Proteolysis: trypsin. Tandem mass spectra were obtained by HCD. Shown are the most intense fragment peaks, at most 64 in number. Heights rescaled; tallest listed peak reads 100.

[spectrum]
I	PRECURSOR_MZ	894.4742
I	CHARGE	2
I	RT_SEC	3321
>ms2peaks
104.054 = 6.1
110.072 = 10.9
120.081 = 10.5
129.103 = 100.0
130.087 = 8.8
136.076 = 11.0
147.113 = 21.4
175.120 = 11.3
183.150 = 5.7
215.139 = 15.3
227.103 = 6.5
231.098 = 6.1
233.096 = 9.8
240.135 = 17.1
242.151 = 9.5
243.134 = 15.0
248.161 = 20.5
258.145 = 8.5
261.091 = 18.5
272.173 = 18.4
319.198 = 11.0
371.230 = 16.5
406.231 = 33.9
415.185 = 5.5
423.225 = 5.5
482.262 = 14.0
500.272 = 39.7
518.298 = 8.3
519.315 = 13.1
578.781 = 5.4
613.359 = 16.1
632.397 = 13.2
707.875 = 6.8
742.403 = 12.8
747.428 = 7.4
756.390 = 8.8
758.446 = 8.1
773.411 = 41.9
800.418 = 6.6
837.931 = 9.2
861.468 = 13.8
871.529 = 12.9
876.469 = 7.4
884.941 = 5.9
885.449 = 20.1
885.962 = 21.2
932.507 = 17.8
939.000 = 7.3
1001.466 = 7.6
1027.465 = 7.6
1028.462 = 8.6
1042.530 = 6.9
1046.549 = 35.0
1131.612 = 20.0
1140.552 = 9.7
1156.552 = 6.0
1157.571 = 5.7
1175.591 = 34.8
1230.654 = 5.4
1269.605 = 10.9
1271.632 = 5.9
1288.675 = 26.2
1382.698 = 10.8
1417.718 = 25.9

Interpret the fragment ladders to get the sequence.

The precursor is at m/z 894.4742, its charge is 2+, and its neutral mass is 1786.934 Da.

y ladder, starting at 19.018 for water plus a proton, read from the C-terminus:
y1 147.113: +128.095 = K
y2 248.161: +101.048 = T
y3 319.198: +71.037 = A
y4 406.231: +87.033 = S
y5 519.315: +113.084 = L/I
y6 632.397: +113.082 = L/I
y7 747.428: +115.031 = D
y8 861.468: +114.040 = N
y9 932.507: +71.039 = A
y10 1046.549: +114.042 = N
y11 1175.591: +129.042 = E
y12 1288.675: +113.084 = L/I
y13 1417.718: +129.043 = E
From the final y ion to the whole peptide (MH+): 370.22 = an unassigned stretch

b ladder, starting at 1.007 for a proton, read from the N-terminus:
b2 243.134: +242.127 = perhaps E + L/I, or K + N (order unknown)
b3 371.230: +128.096 = K
b4 500.272: +129.042 = E
b5 613.359: +113.087 = L/I
b6 742.403: +129.044 = E
b ion 1156.552: +414.149 = an unassigned stretch

These singly charged ions give only part of the sequence: [242.127 Da]KELENANDLLSATK. I and L are not distinguished.

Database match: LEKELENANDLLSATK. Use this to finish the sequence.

242.127: LE, 242.127 by calculation
The whole peptide comes to 1786.931 Da, against 1786.934 measured.

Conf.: secure, 99%
Peaks accounted for: 129.103: y1-H2O; 130.087: y1-NH3; 147.113: y1; 215.139: a2; 240.135: int. EK-H2O; 243.134: b2; 248.161: y2; 258.145: int. EK; 319.198: y3; 371.230: b3; 406.231: y4; 482.262: b4-H2O; 500.272: b4; 519.315: y5; 578.781: b10(2+); 613.359: b5; 632.397: y6; 742.403: b6; 747.428: y7; 773.411: y14(2+); 837.931: y15(2+); 861.468: y8; 885.962: parent-NH3(2+); 932.507: y9; 1046.549: y10; 1156.552: b10; 1175.591: y11; 1288.675: y12; 1417.718: y13